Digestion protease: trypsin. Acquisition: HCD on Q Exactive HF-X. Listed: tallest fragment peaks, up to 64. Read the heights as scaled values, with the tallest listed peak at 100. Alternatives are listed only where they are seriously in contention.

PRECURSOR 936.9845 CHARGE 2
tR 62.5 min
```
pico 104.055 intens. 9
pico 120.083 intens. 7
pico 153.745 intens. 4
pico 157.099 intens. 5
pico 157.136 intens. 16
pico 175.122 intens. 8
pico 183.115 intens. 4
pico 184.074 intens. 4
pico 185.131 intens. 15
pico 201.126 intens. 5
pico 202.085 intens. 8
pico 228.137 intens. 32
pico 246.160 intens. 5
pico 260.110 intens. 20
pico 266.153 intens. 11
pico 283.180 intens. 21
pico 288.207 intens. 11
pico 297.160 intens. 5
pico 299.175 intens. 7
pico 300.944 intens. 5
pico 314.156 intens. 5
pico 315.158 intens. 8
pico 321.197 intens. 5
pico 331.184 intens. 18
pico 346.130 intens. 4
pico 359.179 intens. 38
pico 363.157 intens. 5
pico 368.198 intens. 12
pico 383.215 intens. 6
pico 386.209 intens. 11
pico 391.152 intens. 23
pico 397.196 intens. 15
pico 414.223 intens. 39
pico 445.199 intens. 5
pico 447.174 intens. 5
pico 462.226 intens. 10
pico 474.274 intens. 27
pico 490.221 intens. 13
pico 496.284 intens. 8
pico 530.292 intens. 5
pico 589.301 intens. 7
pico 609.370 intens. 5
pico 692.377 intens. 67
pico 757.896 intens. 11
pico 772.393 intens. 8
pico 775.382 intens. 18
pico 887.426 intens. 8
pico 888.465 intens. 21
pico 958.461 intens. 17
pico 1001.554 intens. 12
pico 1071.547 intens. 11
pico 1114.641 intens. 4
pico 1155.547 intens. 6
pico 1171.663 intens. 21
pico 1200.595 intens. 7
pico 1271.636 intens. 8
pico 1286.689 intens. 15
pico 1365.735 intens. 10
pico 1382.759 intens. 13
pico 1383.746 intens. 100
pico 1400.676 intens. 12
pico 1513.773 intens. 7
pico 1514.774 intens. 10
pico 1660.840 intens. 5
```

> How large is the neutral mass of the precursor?
By the relation M = (m/z − 1.00728) × 2, M is 1871.954 Da.

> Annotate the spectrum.
175.12,y1
288.21,y2
474.27,y4
589.30,y5
775.38,y6
888.47,y7
1001.55,y8
1114.64,y9
1171.66,y10
1286.69,y11
1383.75,y12
692.38,y12(2+)
1514.77,y13
757.90,y13(2+)
157.10,b2
228.14,b3
359.18,b4
490.22,b5
1365.74,y12-H2O
331.18,a4
462.23,a5
260.11,internal GAM
391.15,internal GAMM
496.28,internal PN[Deamidated]GLI
609.37,internal PN[Deamidated]GLII
104.06,M immonium

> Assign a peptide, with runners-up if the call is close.
VGAMMPN[Deamidated]GLIIWDGELR
Match confidence: 0.85
Runners-up: VGAMMPN[Deamidated]GLLIWDGELR - 0.15

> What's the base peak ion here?
Identity of m/z 1383.746: y12 - the last 12 residues (PNGLIIWDGELR), charge 1+.

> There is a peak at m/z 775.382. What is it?
The ion y6 accounts for m/z 775.382: the last 6 residues (WDGELR), charge 1+.

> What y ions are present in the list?
y1, y2, y4, y5, y6, y7, y8, y9, y10, y11, y12 and y13.

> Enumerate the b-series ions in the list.
b2, b3, b4 and b5.